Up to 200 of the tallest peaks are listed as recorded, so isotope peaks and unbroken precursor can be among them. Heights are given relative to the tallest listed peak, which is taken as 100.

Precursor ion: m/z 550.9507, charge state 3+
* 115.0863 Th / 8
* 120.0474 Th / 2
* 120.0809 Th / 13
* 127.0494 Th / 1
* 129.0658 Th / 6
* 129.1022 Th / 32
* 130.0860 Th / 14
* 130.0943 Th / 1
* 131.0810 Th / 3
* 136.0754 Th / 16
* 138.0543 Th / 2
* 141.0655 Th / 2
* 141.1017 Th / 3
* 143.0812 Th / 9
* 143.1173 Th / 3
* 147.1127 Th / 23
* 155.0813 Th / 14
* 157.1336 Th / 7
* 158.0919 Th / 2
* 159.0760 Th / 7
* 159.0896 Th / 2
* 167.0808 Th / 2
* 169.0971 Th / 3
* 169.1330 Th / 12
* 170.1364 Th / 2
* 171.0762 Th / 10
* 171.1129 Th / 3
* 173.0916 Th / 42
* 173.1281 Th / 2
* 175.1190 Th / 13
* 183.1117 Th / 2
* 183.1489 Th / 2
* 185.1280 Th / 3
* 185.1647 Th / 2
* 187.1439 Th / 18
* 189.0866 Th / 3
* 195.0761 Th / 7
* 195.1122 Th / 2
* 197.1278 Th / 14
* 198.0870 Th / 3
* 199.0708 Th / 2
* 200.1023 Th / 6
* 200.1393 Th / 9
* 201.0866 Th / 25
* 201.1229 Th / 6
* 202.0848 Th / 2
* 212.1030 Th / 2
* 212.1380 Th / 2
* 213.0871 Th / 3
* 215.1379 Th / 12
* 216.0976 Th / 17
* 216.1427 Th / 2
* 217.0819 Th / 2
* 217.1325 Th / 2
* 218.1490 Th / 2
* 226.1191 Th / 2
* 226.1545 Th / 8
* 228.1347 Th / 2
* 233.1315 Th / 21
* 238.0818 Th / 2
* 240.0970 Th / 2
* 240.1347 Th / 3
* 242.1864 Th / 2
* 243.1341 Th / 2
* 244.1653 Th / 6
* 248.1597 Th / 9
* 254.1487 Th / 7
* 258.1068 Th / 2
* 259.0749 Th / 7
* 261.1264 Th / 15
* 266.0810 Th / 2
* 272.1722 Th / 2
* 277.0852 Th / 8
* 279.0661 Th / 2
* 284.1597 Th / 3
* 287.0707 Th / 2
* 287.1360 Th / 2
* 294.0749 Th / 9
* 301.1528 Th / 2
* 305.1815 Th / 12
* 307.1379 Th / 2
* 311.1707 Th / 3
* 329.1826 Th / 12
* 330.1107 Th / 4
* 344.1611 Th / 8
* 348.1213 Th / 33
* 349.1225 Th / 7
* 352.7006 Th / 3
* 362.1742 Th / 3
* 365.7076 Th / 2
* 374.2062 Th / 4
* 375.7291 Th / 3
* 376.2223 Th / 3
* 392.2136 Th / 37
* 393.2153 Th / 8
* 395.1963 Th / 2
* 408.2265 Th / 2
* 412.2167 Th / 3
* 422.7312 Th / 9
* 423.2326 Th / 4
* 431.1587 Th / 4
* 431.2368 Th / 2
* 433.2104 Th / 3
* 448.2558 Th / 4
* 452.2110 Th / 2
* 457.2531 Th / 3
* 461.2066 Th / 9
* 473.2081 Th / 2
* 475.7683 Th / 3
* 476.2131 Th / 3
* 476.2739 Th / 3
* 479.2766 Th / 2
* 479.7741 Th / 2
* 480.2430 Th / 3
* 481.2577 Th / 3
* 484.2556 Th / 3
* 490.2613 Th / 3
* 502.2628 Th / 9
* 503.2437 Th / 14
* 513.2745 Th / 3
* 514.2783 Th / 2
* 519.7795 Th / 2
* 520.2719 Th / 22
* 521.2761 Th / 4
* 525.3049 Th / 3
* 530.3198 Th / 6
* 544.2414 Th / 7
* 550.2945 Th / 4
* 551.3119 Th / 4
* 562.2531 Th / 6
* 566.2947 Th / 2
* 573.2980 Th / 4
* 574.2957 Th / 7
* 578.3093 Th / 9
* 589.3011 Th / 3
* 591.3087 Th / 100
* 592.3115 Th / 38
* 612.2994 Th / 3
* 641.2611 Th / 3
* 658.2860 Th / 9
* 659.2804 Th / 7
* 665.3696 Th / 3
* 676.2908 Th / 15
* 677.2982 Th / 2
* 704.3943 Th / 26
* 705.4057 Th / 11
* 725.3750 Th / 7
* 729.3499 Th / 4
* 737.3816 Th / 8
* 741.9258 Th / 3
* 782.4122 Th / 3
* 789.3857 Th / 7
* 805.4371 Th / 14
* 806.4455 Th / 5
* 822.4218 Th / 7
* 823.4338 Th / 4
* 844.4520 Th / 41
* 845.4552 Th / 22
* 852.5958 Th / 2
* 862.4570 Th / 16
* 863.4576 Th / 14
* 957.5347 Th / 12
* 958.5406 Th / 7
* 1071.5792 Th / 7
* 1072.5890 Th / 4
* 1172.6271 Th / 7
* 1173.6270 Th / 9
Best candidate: AEM[Oxidation]ITNLGTIAQSGTK
Conf.: 0.99
Chemical formula: C68H119N19O26S | Calculated mass: 1649.8294 Da | Matched intensity: 70% | Bonds covered: 14 of 15 | Order taken from the database: A1-E2
Fragment ions: y1 147.1127, y2 248.1597, y3 305.1815, y4 392.2136, y5 520.2719, y6 591.3087, y7 704.3943, y7(2+) 352.7006, y8 805.4371, y9 862.4570, y14(3+) 484.2556, b2 201.0866, b3 348.1213, b4 461.2066, b5 562.2531, b6 676.2908, b7 789.3857, y1-H2O 129.1022, y1-NH3 130.0860, y4-H2O 374.2062, y5-H2O 502.2628, y5-NH3 503.2437, y6-H2O 573.2980, y9-H2O 844.4520, y9-H2O(2+) 422.7312, y10-H2O 957.5347, y11-H2O 1071.5792, y12-H2O 1172.6271, b3-H2O 330.1107, b5-H2O 544.2414, b6-CH4SO 612.2994, b6-H2O 658.2860, a2 173.0916, a4 433.2104, internal GT-CO 131.0810, internal GT-H2O 141.0655, internal LG-CO 143.1173, internal IA-CO 157.1336, internal GT 159.0760, internal LG 171.1129, internal IA 185.1280, internal IT-CO 187.1439, internal IT-H2O 197.1278, internal TN-H2O 198.0870, internal AQ 200.1023, internal NL-CO 200.1393, internal IT 215.1379, internal TN 216.0976, internal NL 228.1347, internal M[Oxidation]I-CO 233.1315, internal EM[Oxidation]-H2O 259.0749, internal M[Oxidation]I 261.1264, internal EM[Oxidation] 277.0852, internal AQS 287.1360, internal ITN-H2O 311.1707, internal ITN 329.1826, internal M[Oxidation]IT-H2O 344.1611, internal M[Oxidation]IT 362.1742, internal M[Oxidation]ITN 476.2131, internal IT iso1 216.1427, b3 iso1 349.1225, y4 iso1 393.2153, y9-H2O(2+) iso1 423.2326, y5 iso1 521.2761, y6 iso1 592.3115, b6 iso1 677.2982, y8 iso1 806.4455, y9-H2O iso1 845.4552, y9 iso1 863.4576, y10-H2O iso1 958.5406, y11-H2O iso1 1072.5890, y12-H2O iso1 1173.6270

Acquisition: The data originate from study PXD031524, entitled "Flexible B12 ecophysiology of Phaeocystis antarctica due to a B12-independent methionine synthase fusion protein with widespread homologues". Species sampled: Phaeocystis antarctica. The proteins underwent trypsin digestion. The measurements were made on Q Exactive.